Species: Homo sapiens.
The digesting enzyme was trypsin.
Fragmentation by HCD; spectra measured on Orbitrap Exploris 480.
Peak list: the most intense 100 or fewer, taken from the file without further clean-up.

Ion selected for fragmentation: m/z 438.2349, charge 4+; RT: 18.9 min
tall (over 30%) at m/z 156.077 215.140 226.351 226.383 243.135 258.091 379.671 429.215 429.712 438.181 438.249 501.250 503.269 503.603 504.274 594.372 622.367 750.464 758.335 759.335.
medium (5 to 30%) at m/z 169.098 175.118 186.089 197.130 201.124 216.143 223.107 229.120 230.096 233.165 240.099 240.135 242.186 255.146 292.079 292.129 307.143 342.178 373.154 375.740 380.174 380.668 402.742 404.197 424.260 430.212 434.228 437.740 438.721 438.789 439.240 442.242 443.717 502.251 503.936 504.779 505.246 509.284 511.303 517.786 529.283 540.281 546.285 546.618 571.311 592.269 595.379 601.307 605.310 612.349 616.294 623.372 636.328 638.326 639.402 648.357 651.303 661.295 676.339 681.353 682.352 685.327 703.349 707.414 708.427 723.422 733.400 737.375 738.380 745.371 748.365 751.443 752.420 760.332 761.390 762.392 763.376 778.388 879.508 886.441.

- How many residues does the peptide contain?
  A total of 15 residues.

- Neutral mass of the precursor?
  1748.910 Da, the result of (m/z minus 1.00728) times 4.

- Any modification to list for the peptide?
  Yes. To be listed: carbamidomethylation on C11 and carbamidomethylation on C14.

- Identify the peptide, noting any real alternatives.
  IEPRGPTIKPC[+57.0215]PPC[+57.0215]K, 0.99

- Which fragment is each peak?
  y2 +C[+57.0215]K at 307.143 | y3 +P at 404.197 | y4 +P at 501.250 | y6 +PC[+57.0215] at 758.335 | y6²⁺ at 379.671 | y7²⁺ +K at 443.717 | y13³⁺ at 503.269 | y14³⁺ +E at 546.285 | b2 +IE at 243.135 | b4-NH3²⁺ at 240.135 | b7-H2O at 733.400 | a2 at 215.140 | PRGPT internal at 509.284 | PRGPTI internal at 622.367 | a2 13C at 216.143 | y6²⁺ 13C at 380.174 | y4 13C at 502.251 | y13³⁺ 13C at 503.603 | y13³⁺ 13C2 at 503.936 | y13³⁺ 13C3 at 504.274 | y14³⁺ 13C at 546.618 | PRGPTI internal 13C at 623.372 | y6 13C at 759.335 | y6 13C2 at 760.332